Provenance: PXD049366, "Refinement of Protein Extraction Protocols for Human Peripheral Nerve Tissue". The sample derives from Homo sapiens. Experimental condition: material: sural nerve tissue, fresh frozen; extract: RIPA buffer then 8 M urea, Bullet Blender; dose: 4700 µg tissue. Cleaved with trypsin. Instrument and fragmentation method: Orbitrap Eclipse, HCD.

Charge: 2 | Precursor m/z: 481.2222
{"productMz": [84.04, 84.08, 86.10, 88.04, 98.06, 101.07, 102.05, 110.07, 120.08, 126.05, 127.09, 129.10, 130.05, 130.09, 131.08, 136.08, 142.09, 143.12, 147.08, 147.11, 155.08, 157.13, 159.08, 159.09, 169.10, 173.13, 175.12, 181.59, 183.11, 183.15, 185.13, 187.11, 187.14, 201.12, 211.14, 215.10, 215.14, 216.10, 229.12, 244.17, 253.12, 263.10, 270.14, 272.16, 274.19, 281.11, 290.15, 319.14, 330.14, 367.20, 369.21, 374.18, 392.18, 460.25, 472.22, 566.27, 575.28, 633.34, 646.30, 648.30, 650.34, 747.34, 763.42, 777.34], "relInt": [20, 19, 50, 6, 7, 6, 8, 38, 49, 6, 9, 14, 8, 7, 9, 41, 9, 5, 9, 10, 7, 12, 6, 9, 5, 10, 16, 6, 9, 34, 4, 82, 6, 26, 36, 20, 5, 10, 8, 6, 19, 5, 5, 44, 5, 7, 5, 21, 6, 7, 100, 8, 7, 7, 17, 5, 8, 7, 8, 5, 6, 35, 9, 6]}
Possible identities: not identified
Neutral mass: 960.430 Da